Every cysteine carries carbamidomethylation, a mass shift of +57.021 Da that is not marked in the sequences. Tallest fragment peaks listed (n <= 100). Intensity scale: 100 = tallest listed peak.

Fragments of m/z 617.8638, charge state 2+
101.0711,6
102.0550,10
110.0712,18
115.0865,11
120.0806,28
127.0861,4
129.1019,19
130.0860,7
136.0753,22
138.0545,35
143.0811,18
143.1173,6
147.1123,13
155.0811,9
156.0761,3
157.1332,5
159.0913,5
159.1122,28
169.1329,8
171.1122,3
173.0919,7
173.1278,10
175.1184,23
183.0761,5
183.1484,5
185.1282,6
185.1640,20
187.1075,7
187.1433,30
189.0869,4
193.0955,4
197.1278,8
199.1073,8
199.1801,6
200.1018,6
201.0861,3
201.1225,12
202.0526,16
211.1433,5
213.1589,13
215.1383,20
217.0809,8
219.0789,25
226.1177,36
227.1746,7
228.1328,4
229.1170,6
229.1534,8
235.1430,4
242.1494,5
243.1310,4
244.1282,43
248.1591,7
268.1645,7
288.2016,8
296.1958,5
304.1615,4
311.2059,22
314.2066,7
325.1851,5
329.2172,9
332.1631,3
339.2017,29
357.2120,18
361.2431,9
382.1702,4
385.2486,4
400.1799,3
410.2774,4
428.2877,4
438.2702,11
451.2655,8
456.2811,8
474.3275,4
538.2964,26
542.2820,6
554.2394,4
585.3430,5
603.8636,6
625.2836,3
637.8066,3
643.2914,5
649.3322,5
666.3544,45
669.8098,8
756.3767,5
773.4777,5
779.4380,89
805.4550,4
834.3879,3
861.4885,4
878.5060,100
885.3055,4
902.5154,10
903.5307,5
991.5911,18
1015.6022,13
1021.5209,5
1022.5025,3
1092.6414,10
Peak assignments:
101.0711	imm(Q)
115.0865	a2
136.0753	imm(Y)
143.0811	b2
155.0811	int AT-H2O
173.0919	int AT
175.1184	y1
185.1640	int IV-CO
187.1433	int TI-CO
197.1278	int TI-H2O
213.1589	int IV
215.1383	int TI
226.1177	b3-H2O
242.1494	int LQ
244.1282	b3
288.2016	y2
296.1958	int TIV-H2O
314.2066	int TIV
329.2172	a4
339.2017	b4-H2O
357.2120	b4
428.2877	a5
438.2702	b5-H2O
451.2655	y3
456.2811	b5
538.2964	y4
649.3322	y5-NH3
666.3544	y5
779.4380	y6
878.5060	y7
991.5911	y8
1092.6414	y9
Call: AATIVLQSYLR
How sure: firm, 99%
Alternative assignments: none found
Modified residues: none | Elemental formula: C56H95N15O16 | Precursor error: +4.0 ppm | Matched intensity: 56% | Bond coverage: 9 of 10 | From protein: Unconventional myosin-Va (MYO5A, Q9Y4I1)

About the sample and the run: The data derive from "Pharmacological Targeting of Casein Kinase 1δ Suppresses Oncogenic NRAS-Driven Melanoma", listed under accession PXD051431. Sample organism: Homo sapiens. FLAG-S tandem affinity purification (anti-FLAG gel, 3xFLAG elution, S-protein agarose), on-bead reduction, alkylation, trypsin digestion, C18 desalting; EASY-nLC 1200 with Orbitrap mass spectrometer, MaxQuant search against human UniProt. Experimental condition: material: cells; treatment: bait: FLAG-S-USP46; extract: tandem affinity purification (anti-FLAG then S-protein). The peptides result from digestion with trypsin. Instrument used: Q Exactive. Fragmentation used: HCD.